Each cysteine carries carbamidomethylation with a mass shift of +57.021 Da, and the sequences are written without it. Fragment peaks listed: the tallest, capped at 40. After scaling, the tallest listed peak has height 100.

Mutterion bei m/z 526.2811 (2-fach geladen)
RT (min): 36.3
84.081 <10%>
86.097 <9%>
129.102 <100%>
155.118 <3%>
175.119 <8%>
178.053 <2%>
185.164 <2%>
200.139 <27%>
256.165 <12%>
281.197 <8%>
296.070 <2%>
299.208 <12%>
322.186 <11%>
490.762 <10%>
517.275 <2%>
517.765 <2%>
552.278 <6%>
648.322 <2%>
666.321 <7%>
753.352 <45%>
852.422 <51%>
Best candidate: AKVSNTEFR (prob. 99%)
PTMs: none
Elemental formula: C45H74N14O15
Precursor mass error: +1.7 ppm
Matched intensity: 60%
Cleavages seen: 7 of 8
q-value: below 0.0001
From protein: Anaerobically-induced outer membrane porin OprE (oprE, G3XDA5)
Protein positions: 135-143
Measured neutral mass: 1050.548 Da
What each peak is: 852.42 -> y7 | 753.35 -> y6 | 200.14 -> b2 | 299.21 -> b3 | 322.19 -> y2 | 84.08 -> immonium K-NH3 | 490.76 -> y8(2+) | 175.12 -> y1 | 281.20 -> b3-H2O | 666.32 -> y5 | 552.28 -> y4 | 517.77 -> parent-NH3(2+) | 517.28 -> parent-H2O(2+)

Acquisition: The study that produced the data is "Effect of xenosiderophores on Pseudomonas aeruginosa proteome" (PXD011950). The sample under study is from Pseudomonas aeruginosa PAO1. The study asks how Pseudomonas aeruginosa changes its proteome when it senses siderophores made by other microbes (xenosiderophores). PAO1 was grown under iron starvation with or without different xenosiderophores, and cell lysates were analysed by shotgun proteomics in biological triplicates. Recorded for this sample: strain: PAO1; material: cell lysate; medium: iron-starvation medium. Proteins were subjected to digestion with trypsin. Analysis was carried out on Q Exactive.